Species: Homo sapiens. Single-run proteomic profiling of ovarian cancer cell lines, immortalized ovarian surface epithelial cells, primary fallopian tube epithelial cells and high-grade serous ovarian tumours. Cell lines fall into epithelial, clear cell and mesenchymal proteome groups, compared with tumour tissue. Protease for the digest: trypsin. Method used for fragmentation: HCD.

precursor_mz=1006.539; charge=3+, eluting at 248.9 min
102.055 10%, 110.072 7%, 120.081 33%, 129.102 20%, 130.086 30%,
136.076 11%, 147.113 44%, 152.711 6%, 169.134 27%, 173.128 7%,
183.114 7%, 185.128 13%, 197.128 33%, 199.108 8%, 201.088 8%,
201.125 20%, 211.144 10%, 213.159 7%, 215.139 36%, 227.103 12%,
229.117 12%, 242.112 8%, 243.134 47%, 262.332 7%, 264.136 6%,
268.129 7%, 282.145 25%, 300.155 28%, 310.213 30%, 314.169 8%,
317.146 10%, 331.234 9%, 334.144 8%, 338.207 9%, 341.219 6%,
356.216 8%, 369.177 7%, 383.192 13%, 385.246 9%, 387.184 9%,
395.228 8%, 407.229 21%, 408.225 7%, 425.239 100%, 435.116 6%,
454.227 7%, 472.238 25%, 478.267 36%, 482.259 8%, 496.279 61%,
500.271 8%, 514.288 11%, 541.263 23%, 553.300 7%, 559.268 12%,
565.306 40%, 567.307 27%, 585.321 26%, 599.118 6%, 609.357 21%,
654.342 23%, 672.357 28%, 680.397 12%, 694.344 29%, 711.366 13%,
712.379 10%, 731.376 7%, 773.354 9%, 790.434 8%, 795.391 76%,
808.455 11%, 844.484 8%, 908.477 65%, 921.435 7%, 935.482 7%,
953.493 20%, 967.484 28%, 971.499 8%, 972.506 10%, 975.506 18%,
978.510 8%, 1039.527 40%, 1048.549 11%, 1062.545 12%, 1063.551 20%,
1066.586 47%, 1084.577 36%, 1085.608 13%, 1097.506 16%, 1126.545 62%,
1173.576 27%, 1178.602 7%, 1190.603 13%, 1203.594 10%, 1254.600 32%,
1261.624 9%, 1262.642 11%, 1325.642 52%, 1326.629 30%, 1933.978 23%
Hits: {"EIISAASPTTIPVLDALAQSMITESM(+15.99)AIK": "90%"}
Theoretical neutral mass: 3016.5712 Da; Source protein: Dystonin (DST, Q03001); Position in protein: 1632-1660; Organism: Homo sapiens; Observed mass: 3016.595 Da; Order not shown by the fragments: E1-I2, S4-A5, P8-T10, P12-L17, A27-I28
Ion assignments:
147.113 → y1
331.234 → y3
478.267 → y4
565.306 → y5
694.344 → y6
795.391 → y7
908.477 → y8
1039.527 → y9
1126.545 → y10
1254.600 → y11
1325.642 → y12
1933.978 → y18
967.484 → y18++
243.134 → b2
356.216 → b3
514.288 → b5
585.321 → b6
672.357 → b7
971.499 → b10
1084.577 → b11
129.102 → y1-H2O
130.086 → y1-NH3
1062.545 → y10-CH4SO
1190.603 → y11-CH4SO
711.366 → y13-NH3++
338.207 → b3-H2O
425.239 → b4-H2O
496.279 → b5-H2O
567.307 → b6-H2O
654.342 → b7-H2O
953.493 → b10-H2O
1066.586 → b11-H2O
102.055 → a1
215.139 → a2
169.134 → int. PV-CO
173.128 → int. IS-CO
183.114 → int. IS-H2O
185.128 → int. AL
197.128 → int. PV
199.108 → int. PT
201.125 → int. IS
211.144 → int. IP
213.159 → int. VL
229.117 → int. LD
282.145 → int. PTT-H2O
300.155 → int. PTT
310.213 → int. IPV
317.146 → int. SAAS
385.246 → int. IISA
387.184 → int. SPTT
609.357 → int. PTTIPV